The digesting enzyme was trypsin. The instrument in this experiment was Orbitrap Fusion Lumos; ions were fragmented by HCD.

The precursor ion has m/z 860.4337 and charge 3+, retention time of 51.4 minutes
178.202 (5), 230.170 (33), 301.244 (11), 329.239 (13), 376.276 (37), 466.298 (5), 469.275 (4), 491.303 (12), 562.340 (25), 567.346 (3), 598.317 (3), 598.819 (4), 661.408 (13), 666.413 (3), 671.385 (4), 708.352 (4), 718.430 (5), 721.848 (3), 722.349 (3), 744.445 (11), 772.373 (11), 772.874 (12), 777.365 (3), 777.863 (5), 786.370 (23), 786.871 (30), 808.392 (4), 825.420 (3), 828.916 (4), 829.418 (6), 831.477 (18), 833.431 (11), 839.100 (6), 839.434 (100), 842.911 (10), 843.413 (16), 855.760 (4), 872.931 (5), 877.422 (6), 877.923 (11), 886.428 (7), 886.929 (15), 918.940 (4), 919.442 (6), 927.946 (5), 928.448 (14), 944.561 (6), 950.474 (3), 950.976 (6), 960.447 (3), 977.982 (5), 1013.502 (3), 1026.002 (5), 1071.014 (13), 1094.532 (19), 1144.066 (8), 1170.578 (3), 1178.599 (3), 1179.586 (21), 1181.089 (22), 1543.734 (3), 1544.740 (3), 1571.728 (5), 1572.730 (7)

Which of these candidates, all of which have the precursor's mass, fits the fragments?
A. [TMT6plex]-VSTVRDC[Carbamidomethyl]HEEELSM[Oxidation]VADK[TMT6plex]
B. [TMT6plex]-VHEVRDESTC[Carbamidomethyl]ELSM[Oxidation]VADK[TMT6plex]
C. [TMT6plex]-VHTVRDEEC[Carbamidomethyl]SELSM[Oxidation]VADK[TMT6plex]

Answer C: [TMT6plex]-VHTVRDEEC[Carbamidomethyl]SELSM[Oxidation]VADK[TMT6plex].

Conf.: 0.99
Peaks accounted for:
y(1): 376.276
y(2): 491.303
y(3): 562.340
y(4): 661.408
b(1): 329.239
b(2): 466.298
b(3): 567.346
b(4): 666.413
b(6)^2: 469.275
b(8)^2: 598.317
b(10)^2: 721.848
b(11): 1571.728
b(11)^2: 786.370
b(12)^2: 842.911
b(13)^2: 886.428
y(5)-CH4SO: 744.445
y(6)-CH4SO: 831.477
y(7)-CH4SO: 944.561
b(8)-NH3: 1178.599
b(11)-H2O^2: 777.365
b(11)-NH3^2: 777.863
b(13)-H2O^2: 877.422
b(13)-NH3^2: 877.923
a(1): 301.244
a(11): 1543.734
p-CH4SO^3: 839.100
tag ion: 230.170
b(8)^2 13C: 598.819
b(10)^2 13C: 722.349
b(11)^2 13C: 786.871
b(12)^2 13C: 843.413
b(13)^2 13C: 886.929
a(11) 13C: 1544.740
b(11) 13C: 1572.730